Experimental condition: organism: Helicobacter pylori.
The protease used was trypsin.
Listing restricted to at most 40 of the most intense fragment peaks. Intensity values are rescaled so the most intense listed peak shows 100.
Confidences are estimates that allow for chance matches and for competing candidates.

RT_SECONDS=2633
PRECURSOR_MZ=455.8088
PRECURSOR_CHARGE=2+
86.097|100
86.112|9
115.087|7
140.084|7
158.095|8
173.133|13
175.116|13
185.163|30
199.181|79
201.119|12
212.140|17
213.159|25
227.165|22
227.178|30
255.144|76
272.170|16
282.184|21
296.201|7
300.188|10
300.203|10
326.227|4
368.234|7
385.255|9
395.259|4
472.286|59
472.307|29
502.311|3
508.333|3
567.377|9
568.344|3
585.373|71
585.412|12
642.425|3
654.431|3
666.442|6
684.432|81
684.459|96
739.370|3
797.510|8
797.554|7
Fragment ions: 175.116 is y1; 272.170 is y2; 385.255 is y3; 472.286 is y4; 585.373 is y5; 684.432 is y6; 797.510 is y7; 227.178 is b2; 158.095 is y1-17; 255.144 is y2-17; 368.234 is y3-17; 568.344 is y5-17; 666.442 is y6-18; 199.181 is a2; 185.163 is int. IV-28; 213.159 is int. IV; 300.188 is int. VIS; 86.097 is Imm-L/I
Likeliest peptide: LIVISLPR
Est. probability: 0.99
Elemental formula: C43H79N11O10
Calculated monoisotopic mass: 909.6011 Da
Precursor error: +2.1 ppm
Matched intensity: 68%
Backbone bonds with an ion: 7 of 7
From protein: Large ribosomal subunit protein uL5 (rplE, P56033)
Taxon: Helicobacter pylori
Neutral mass: 909.603 Da
Order taken from the database: none